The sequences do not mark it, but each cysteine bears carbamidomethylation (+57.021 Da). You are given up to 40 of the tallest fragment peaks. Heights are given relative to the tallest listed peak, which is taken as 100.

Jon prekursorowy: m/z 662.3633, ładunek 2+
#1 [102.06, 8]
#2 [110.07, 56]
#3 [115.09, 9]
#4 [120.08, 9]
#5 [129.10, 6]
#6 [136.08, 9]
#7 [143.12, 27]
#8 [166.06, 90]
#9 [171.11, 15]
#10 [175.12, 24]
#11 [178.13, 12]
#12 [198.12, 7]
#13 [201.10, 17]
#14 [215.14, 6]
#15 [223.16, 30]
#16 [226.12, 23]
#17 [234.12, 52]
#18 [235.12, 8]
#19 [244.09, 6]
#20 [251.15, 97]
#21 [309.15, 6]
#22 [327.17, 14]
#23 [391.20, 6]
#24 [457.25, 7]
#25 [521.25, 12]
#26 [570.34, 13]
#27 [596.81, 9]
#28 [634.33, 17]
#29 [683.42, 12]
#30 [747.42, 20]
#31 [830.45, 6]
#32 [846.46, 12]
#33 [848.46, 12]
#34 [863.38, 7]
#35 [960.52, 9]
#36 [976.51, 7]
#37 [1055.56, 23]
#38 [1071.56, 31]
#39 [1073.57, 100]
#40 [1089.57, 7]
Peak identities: {"y1": 175.12, "y4": 521.25, "y5": 634.33, "y6": 747.42, "y7": 848.46, "y8": 976.51, "y9": 1073.57, "b2": 251.15, "y5-17^2+": 309.15, "y7-18": 830.45, "y9-18": 1055.56, "y10-18^2+": 596.81, "a2": 223.16, "int PQ-28": 198.12, "int TI": 215.14, "int PQ": 226.12, "int PQT": 327.17, "imm(H)": 110.07}
Assignment: IHPQTIISGW[+15.9949]R - 0.70; or something else - 0.30

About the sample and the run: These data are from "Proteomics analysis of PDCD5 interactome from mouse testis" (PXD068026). The sample was sourced from Mus musculus. Conditions of this sample: material: testis; genotype: wild type; extract: PDCD5 immunoprecipitate. Digestion: trypsin. These spectra were measured on Q Exactive Plus. The software merged each recognised isotope cluster into one peak at charge 1.